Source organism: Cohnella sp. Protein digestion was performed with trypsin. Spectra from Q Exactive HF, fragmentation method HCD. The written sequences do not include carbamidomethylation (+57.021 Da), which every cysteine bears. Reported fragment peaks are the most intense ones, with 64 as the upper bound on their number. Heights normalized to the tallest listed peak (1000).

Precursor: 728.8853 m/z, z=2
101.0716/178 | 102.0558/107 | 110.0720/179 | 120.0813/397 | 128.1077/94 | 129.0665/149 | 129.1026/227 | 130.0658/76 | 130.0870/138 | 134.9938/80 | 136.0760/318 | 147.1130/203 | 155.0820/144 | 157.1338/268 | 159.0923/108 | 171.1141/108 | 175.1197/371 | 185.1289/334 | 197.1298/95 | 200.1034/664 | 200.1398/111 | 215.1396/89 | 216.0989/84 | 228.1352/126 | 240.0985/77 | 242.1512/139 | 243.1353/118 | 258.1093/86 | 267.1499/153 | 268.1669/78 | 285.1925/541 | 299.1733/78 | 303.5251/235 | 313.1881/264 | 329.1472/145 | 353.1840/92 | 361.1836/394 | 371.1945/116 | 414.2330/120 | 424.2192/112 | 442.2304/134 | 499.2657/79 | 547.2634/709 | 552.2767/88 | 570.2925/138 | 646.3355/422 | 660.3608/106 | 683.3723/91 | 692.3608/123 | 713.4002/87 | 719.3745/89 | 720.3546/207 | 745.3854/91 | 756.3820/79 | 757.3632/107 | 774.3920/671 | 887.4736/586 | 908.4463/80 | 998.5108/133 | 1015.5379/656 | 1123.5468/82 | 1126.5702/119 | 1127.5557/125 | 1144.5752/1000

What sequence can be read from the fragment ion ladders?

Since the precursor at m/z 728.8853 has charge 2+, its neutral mass is 1455.756 Da.

Reading the y ions from the C-terminus, with water plus a proton (19.018) as the start:
y1 175.1197: +156.1019 = R
y 361.1836: +186.0639 = a gap consistent with W, or A + D, or E + G
y 547.2634: +186.0798 = W
y 646.3355: +99.0721 = V
y 774.3920: +128.0565 = Q
y 887.4736: +113.0816 = L/I
y 1015.5379: +128.0643 = Q
y 1144.5752: +129.0373 = E
From the last y ion to the whole peptide (MH+): 312.19 = perhaps R + R

The b series is read from the N-terminus and starts from a proton (1.007):
b 129.0665: +128.0592 = a gap consistent with Q, or A + G
b 200.1034: +71.0369 = A
b 313.1881: +113.0847 = L/I
b 442.2304: +129.0423 = E
b 570.2925: +128.0621 = Q
b 683.3723: +113.0798 = L/I

Result: [128.0592]ALEQLQVW[186.0639]R, incomplete where a mass is shown. I and L are not distinguished.

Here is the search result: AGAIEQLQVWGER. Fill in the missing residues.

AG weighs 128.059, for the gap of 128.0592.
GE weighs 186.064, for the gap of 186.0639.
Peptide mass: 1455.747 Da (calculated).

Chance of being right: 99%
Assigned peaks:
- 175.1197: y1
- 361.1836: y3
- 547.2634: y4
- 646.3355: y5
- 774.3920: y6
- 887.4736: y7
- 1015.5379: y8
- 1144.5752: y9
- 129.0665: b2
- 200.1034: b3
- 313.1881: b4
- 442.2304: b5
- 570.2925: b6
- 683.3723: b7
- 756.3820: y6-H2O
- 757.3632: y6-NH3
- 998.5108: y8-NH3
- 499.2657: y8-H2O^2
- 1126.5702: y9-H2O
- 1127.5557: y9-NH3
- 424.2192: b5-H2O
- 552.2767: b6-H2O
- 101.0716: a2
- 285.1925: a4
- 414.2330: a5
- 157.1338: internal AI-CO
- 185.1289: internal AI
- 200.1398: internal QV-CO
- 215.1396: internal IE-CO
- 228.1352: internal QV
- 240.0985: internal EQ-H2O
- 242.1512: internal QL
- 243.1353: internal IE
- 258.1093: internal EQ
- 353.1840: internal IEQ-H2O
- 371.1945: internal IEQ
- 102.0558: Imm-E
- 159.0923: Imm-W